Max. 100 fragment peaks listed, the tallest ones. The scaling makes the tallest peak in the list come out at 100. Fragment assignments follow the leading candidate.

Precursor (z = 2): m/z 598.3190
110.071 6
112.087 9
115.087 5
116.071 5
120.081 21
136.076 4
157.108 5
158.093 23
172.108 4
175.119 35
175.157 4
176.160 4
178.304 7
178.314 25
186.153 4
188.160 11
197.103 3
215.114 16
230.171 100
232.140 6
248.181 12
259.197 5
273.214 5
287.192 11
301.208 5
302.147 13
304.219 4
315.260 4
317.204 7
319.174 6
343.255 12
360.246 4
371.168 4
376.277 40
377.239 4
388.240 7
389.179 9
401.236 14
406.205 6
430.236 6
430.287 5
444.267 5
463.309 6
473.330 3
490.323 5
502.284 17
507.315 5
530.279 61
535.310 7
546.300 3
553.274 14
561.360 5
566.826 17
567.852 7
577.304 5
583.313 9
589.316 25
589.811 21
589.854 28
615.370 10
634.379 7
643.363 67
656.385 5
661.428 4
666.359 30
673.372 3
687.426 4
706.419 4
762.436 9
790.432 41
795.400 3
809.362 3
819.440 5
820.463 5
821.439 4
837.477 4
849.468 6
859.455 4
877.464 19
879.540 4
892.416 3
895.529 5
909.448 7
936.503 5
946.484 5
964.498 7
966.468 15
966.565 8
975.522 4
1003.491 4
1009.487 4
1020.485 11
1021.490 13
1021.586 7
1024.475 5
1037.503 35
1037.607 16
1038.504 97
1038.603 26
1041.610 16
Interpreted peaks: 112.087 [Imm-R-17] | 120.081 [Imm-F] | 157.108 [y1-18] | 158.093 [y1-17] | 175.119 [y1] | 215.114 [y2-17] | 230.171 [cleaved tag] | 232.140 [y2] | 259.197 [a1] | 287.192 [b1] | 302.147 [y3-17] | 319.174 [y3] | 389.179 [y4-17] | 401.236 [b2] | 406.205 [y4] | 502.284 [a3] | 530.279 [b3] | 553.274 [y5] | 589.316 [prec-18^2+] | 589.811 [prec-17^2+] | 615.370 [a4] | 643.363 [b4] | 666.359 [y6] | 762.436 [a5] | 790.432 [b5] | 795.400 [y7] | 849.468 [a6] | 859.455 [b6-18] | 877.464 [b6] | 892.416 [y8-17] | 909.448 [y8] | 936.503 [a7] | 946.484 [b7-18] | 964.498 [b7]
First choice: [+229.1629]-GNELFSSGR
P(correct): 0.99
Modifications: a TMT 6/10/11-plex tag on the N-terminus
Monoisotopic mass: 1194.6196 Da
Error: +3.2 ppm
Explained intensity: 50%
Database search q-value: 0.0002
Precursor neutral mass: 1194.623 Da

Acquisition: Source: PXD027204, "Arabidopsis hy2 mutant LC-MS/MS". The specimen is from Arabidopsis thaliana. The study asks how the phytochromobilin synthase gene HY2 takes part in the salt stress response of Arabidopsis. Seedlings of wild type (Col-4) and the hy2 mutant were treated with 200 mM NaCl or water (mock) for 5 h. Proteins were compared by TMT6-labelled quantitative proteomics with peptide pre-fractionation. Recorded for this sample: strain: Col-4; material: seedlings; genotype: wild type; medium: half-strength Murashige and Skoog, 1% sucrose, agar; fraction: 5. Proteolysis was carried out with trypsin. Mass spectrometer: Orbitrap Fusion Lumos. Fragmentation method: HCD.